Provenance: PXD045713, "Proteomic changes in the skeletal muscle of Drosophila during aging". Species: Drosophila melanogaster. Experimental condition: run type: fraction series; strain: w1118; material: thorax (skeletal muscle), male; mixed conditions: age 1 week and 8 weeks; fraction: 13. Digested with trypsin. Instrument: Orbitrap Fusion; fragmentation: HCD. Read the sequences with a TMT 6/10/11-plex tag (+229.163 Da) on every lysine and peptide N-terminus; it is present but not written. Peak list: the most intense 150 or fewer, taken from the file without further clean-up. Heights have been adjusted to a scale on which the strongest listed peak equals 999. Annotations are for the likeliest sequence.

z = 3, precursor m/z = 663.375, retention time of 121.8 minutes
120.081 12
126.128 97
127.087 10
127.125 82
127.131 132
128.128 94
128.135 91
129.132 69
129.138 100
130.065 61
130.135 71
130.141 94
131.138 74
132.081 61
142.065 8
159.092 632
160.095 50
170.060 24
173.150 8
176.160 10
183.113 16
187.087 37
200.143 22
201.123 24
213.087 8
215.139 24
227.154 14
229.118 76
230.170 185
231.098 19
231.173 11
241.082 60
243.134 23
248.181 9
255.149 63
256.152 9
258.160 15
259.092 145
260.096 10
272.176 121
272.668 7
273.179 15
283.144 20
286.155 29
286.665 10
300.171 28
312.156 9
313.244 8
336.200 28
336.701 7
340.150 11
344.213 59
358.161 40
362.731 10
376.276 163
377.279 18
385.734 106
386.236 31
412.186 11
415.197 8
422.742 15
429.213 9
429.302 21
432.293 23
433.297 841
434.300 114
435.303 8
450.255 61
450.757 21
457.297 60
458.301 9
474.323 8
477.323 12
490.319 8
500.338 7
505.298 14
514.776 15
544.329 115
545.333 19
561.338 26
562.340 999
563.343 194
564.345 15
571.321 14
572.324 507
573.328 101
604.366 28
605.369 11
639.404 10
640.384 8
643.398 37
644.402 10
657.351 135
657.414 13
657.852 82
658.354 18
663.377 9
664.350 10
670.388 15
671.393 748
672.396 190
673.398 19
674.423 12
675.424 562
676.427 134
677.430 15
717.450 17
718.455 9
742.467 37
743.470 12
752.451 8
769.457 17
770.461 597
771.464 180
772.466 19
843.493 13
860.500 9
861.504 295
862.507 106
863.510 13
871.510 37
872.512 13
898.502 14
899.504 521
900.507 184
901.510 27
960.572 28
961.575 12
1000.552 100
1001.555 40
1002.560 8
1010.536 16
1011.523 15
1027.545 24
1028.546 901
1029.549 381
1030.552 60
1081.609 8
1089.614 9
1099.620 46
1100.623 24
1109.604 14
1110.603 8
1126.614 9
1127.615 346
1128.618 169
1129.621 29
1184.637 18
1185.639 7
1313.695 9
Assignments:
* 376.276 = y1+
* 433.297 = y2+
* 562.340 = y3+
* 675.424 = y4+
* 861.504 = y5+
* 960.572 = y6+
* 1089.614 = y7+
* 344.213 = b1+
* 457.297 = b2+
* 572.324 = b3+
* 671.393 = b4+
* 770.461 = b5+
* 899.504 = b6+
* 1028.546 = b7+
* 1127.615 = b8+
* 1313.695 = b9+
* 272.668 = y3-H2O++
* 657.414 = y4-H2O+
* 843.493 = y5-H2O+
* 422.742 = y5-NH3++
* 752.451 = b5-H2O+
* 1010.536 = b7-H2O+
* 1011.523 = b7-NH3+
* 1109.604 = b8-H2O+
* 429.302 = a2+
* 544.329 = a3+
* 643.398 = a4+
* 742.467 = a5+
* 871.510 = a6+
* 1000.552 = a7+
* 1099.620 = a8+
* 663.377 = p+++
* 201.123 = internal LD-CO
* 215.139 = internal LE-CO
* 229.118 = internal LD
* 231.098 = internal EE-CO
* 241.082 = internal EE-H2O
* 243.134 = internal LE
* 258.160 = internal VW-CO
* 259.092 = internal EE
* 272.176 = internal WL-CO
* 286.155 = internal VW
* 300.171 = internal WL
* 340.150 = internal VEE-H2O
* 358.161 = internal VEE
* 415.197 = internal EVW
* 429.213 = internal WLE
* 159.092 = immonium W
* 230.170 = whole tag
* 126.128 = reporter ion
* 127.125 = reporter ion
* 127.131 = reporter ion
* 128.128 = reporter ion
* 128.135 = reporter ion
* 129.132 = reporter ion
* 129.138 = reporter ion
* 130.135 = reporter ion
* 130.141 = reporter ion
* 131.138 = reporter ion
* 160.095 = immonium W M+1
* 231.173 = whole tag M+1
* 260.096 = internal EE M+1
* 273.179 = internal WL-CO M+1
* 377.279 = y1+ M+1
* 434.300 = y2+ M+1
* 435.303 = y2+ M+2
* 458.301 = b2+ M+1
* 545.333 = a3+ M+1
* 563.343 = y3+ M+1
* 564.345 = y3+ M+2
* 573.328 = b3+ M+1
* 644.402 = a4+ M+1
* 672.396 = b4+ M+1
* 673.398 = b4+ M+2
* 676.427 = y4+ M+1
* 677.430 = y4+ M+2
* 743.470 = a5+ M+1
* 771.464 = b5+ M+1
* 772.466 = b5+ M+2
* 862.507 = y5+ M+1
* 863.510 = y5+ M+2
* 872.512 = a6+ M+1
* 900.507 = b6+ M+1
* 901.510 = b6+ M+2
* 961.575 = y6+ M+1
* 1001.555 = a7+ M+1
* 1002.560 = a7+ M+2
* 1029.549 = b7+ M+1
* 1030.552 = b7+ M+2
* 1100.623 = a8+ M+1
* 1110.603 = b8-H2O+ M+1
* 1128.618 = b8+ M+1
* 1129.621 = b8+ M+2
Top hit: NLDVVEEVWLEGK - high
Modified residues: only the fixed ones
Calculated mass: 1987.1032 Da
Share of listed intensity explained: 90%
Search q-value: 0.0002
Precursor neutral mass: 1987.103 Da
Order not fixed by the main ion series: none